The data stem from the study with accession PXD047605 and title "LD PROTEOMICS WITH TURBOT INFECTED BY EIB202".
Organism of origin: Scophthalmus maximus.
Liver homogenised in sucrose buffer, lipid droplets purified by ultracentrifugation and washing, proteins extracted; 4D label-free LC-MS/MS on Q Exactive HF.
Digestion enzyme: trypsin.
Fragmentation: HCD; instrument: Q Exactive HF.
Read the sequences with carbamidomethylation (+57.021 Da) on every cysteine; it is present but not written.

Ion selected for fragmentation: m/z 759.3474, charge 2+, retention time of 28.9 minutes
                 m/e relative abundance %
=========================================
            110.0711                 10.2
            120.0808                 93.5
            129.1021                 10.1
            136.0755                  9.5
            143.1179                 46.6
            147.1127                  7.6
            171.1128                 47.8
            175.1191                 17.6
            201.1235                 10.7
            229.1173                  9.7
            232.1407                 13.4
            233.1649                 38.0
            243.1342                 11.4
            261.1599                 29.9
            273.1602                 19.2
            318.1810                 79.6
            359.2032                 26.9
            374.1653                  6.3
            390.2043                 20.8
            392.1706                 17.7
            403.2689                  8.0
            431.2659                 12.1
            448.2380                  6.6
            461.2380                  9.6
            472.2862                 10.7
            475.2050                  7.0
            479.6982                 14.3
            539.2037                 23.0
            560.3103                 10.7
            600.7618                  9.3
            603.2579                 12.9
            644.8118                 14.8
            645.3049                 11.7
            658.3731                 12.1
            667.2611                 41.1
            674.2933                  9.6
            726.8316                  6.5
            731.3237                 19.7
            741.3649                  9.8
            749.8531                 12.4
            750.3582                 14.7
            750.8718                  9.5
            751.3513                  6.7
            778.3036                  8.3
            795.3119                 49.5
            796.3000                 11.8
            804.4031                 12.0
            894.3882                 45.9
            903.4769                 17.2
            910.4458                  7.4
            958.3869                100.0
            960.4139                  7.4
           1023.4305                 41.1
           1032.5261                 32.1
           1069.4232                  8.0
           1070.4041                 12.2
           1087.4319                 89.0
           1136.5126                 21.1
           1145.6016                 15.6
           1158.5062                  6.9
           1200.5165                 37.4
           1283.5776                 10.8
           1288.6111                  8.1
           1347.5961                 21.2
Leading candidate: AVFLEYQQM(ox)CGR [99%]
Modifications: oxidation on M9
Formula: C65H100N18O20S2
Theoretical neutral mass: 1516.6803 Da
Explained intensity: 71%
Observed mass: 1516.680 Da
Residues whose order the peaks leave open: A1-V2, Y6-Q7
What each peak is: imm F = 120.0808, imm Y = 136.0755, a2 = 143.1179, b2 = 171.1128, y1 = 175.1191, y2 = 232.1407, int(FL-CO) = 233.1649, int(LE) = 243.1342, int(FL) = 261.1599, b3 = 318.1810, int(FLE) = 390.2043, y3 = 392.1706, a4 = 403.2689, b4 = 431.2659, y4-CH4SO = 475.2050, y7^2 = 479.6982, y4 = 539.2037, b5 = 560.3103, y9^2 = 600.7618, y5 = 667.2611, y10^2 = 674.2933, y6-CH4SO = 731.3237, y6-NH3 = 778.3036, y7-CH4SO = 894.3882, y7 = 958.3869, y8-CH4SO = 1023.4305, y8-H2O = 1069.4232, y8-NH3 = 1070.4041, y8 = 1087.4319, y9-CH4SO = 1136.5126, y9 = 1200.5165, y10-CH4SO = 1283.5776, y10 = 1347.5961
Probably mixed in: ASNTLEVNIETAEK/2 at m/z 759.89, with y1 = 147.1127, b4 = 374.1653, y4 = 448.2380, y8 = 903.4769, y9 = 1032.5261, y10 = 1145.6016